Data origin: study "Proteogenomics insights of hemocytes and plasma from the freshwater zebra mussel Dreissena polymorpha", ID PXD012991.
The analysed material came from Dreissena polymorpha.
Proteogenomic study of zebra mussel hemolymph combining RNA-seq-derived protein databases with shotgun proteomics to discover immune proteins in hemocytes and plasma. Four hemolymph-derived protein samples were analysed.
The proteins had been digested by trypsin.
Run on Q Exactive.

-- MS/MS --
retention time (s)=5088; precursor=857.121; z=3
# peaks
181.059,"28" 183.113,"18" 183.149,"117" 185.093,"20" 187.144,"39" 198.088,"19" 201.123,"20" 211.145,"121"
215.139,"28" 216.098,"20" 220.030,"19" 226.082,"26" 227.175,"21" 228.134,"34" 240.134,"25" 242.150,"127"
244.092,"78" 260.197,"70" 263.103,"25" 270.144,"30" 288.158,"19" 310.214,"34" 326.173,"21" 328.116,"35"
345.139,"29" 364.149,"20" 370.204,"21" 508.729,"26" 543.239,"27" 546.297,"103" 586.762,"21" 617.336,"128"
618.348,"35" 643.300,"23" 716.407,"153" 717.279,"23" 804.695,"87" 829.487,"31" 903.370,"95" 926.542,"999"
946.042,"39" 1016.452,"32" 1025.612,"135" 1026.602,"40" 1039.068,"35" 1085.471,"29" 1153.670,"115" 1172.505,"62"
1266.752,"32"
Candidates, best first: {"TSVQDQDELSSLLQVPLVAGTVNR": "probable, 90%"}
Elemental formula: C109H185N31O40; Monoisotopic mass: 2568.3395 Da; Backbone bonds with an ion: 11 of 23; Source protein: Eukaryotic translation initiation factor 6 (EIF6, A0A9D4EBS8); Protein positions: 165-188; Observed mass: 2568.341 Da; Residues whose order the peaks leave open: T1-V3, Q4-E8, S10-L12, G20-R24
Peak labels: internal LS-H2O = 183.113, internal PL-CO = 183.149, internal LS = 201.123, internal PL = 211.145, internal QD-CO = 216.098, internal LL = 227.175, internal VQ = 228.134, internal LQ = 242.150, internal QD = 244.092, b3-H2O = 270.144, b3 = 288.158, internal VPL = 310.214, y5 = 546.297, y6 = 617.336, y7 = 716.407, y8 = 829.487, b8 = 903.370, y9 = 926.542, b9 = 1016.452, y10 = 1025.612, b10-H2O = 1085.471, y11 = 1153.670, b11-H2O = 1172.505, y12 = 1266.752